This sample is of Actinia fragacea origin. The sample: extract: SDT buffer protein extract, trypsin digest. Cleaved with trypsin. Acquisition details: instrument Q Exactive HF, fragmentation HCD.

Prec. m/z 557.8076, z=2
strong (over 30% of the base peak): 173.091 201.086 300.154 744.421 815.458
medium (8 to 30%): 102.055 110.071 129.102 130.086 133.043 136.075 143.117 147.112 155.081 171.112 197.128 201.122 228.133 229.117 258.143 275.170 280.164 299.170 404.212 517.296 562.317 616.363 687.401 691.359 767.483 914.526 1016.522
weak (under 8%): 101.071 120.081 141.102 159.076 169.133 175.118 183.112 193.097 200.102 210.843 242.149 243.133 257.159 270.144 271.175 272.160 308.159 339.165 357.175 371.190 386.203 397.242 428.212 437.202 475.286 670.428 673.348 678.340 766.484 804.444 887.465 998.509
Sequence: AEVAGAVIEGAK
How sure: 0.99
Next best: n/a
Modifications: none; Monoisotopic mass: 1113.6030 Da; Share of listed intensity explained: 69%; Bonds covered: 9 of 11; From protein: DELTA-actitoxin-Afr1b (P0DUW8); Protein positions: 2-13; Residues the ladder does not order: A1-E2, G10-A11
Peaks accounted for: y1 at 147.112; y3 at 275.170; y4 at 404.212; y5 at 517.296; y6 at 616.363; y7 at 687.401; y8 at 744.421; y9 at 815.458; y10 at 914.526; b2 at 201.086; b3 at 300.154; b4 at 371.190; b5 at 428.212; y1-H2O at 129.102; y1-NH3 at 130.086; y2-NH3 at 201.122; y3-H2O at 257.159; y3-NH3 at 258.143; y4-H2O at 386.203; a2 at 173.091; a3 at 272.160; VA-CO internal at 143.117; VA internal at 171.112; AGA internal at 200.102; VAG internal at 228.133; EV internal at 229.117; IE internal at 243.133; VAGA internal at 299.170; EVAG internal at 357.175; imm. E at 102.055